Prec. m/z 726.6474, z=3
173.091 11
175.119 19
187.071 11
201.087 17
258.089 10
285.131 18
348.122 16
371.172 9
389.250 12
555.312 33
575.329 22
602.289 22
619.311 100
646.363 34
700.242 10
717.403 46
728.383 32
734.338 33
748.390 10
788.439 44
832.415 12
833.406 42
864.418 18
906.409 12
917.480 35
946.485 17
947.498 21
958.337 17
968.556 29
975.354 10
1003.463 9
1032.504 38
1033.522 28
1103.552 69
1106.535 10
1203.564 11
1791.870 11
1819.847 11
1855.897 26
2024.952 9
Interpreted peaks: 619.31 is y5, 833.41 is y7, 734.34 is y6, 555.31 is y5-64, 602.29 is y10^2, 958.34 is b7-17, 946.49 is y8, 1203.56 is y10, 1106.54 is y9, 700.24 is b5-18, 975.35 is b7, 371.17 is int. PC(+57.02)L
Likeliest peptide: QWQC(+57.02)DQEPC(+57.02)LVDPDM(+15.99)IK
Probability: 90%
Modified residues: carbamidomethylation on C4, carbamidomethylation on C9 and oxidation on M15
Calculated mass: 2176.9228 Da
Mass error: -1.1 ppm
Backbone bonds with an ion: 6 of 16
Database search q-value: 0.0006
From protein: Tubulointerstitial nephritis antigen-like (TINAGL1, Q9GZM7)
Organism: Homo sapiens
Observed mass: 2176.920 Da

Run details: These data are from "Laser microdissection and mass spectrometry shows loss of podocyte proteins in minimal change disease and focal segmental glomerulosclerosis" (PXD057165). This one is from Homo sapiens. Conditions of this sample: material: kidney glomeruli (laser-microdissected, FFPE biopsy); clinical group: membranous nephropathy. The enzyme used for digestion was trypsin. These spectra were measured on Q Exactive.